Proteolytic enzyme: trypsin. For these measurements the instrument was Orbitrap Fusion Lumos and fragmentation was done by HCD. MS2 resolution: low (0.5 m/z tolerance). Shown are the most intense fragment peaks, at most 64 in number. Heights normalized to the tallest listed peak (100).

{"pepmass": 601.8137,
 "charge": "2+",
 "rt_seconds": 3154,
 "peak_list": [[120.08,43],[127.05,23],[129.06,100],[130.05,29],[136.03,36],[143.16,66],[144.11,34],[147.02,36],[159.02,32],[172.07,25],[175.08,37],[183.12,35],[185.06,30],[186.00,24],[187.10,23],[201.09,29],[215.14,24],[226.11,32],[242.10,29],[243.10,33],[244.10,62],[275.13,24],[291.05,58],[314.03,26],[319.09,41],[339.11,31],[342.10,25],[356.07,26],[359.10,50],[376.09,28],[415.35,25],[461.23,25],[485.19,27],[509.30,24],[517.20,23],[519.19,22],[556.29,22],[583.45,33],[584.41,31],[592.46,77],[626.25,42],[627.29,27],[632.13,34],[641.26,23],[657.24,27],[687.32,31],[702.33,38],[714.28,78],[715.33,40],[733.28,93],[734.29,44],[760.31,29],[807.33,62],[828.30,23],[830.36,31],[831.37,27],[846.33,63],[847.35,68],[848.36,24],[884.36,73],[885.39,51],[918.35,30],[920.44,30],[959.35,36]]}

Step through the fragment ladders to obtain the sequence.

The precursor is at m/z 601.8137, its charge is 2+, and its neutral mass is 1201.613 Da.

y ladder (C-terminus first), start = water + proton (19.018):
y1 147.02: +128.00 = K/Q
y2 244.10: +97.08 = P
y4 485.19: +241.09 = maybe K/Q + L/I; order not shown
y6 657.24: +172.05 = maybe A + T, or D + G; order not shown
y7 714.28: +57.04 = G
y9 884.36: +170.08 = maybe A + V, or G + L/I; order not shown
Delta mass, final y ion to intact peptide (MH+): 318.26 = residues not identified by this step

b series, N-terminal end first, starting from the mass of a proton (1.007):
b1 172.07: +171.06 = N with the terminal +57.02
b2 319.09: +147.02 = F
b3 376.09: +57.00 = G
b? 959.35: +583.26 = residues not identified by this step
The gap from the last b ion to the whole peptide (MH+, less water) is 225.26, which corresponds to maybe K/Q + P; order not shown

Across the two ladders, b 376.09 to the complement of y 714.28: 113.26 = L/I

Sequence with mass gaps: (+57.02)-NFGLG[172.05][241.09]P(K/Q). Leu and Ile weigh the same, so both are written L.

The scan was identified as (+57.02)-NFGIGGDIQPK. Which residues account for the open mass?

172.05 Da is GD, whose residues add up to 172.048.
241.09 Da is IQ, whose residues add up to 241.143.
Total: 1201.609 Da calculated, 1201.613 Da from the precursor.

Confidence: 0.85
Peak assignments:
ion	m/z
imm. F	120.08
y1-H2O	129.06
y1	147.02
b1	172.07
y2-H2O	226.11
y2	244.10
a2	291.05
b2	319.09
b3-NH3	359.10
b3	376.09
a4	461.23
y4	485.19
p-H2O++	592.46
y6	657.24
y7	714.28
y7 M+1	715.33
y9	884.36
y9 M+1	885.39
b9	959.35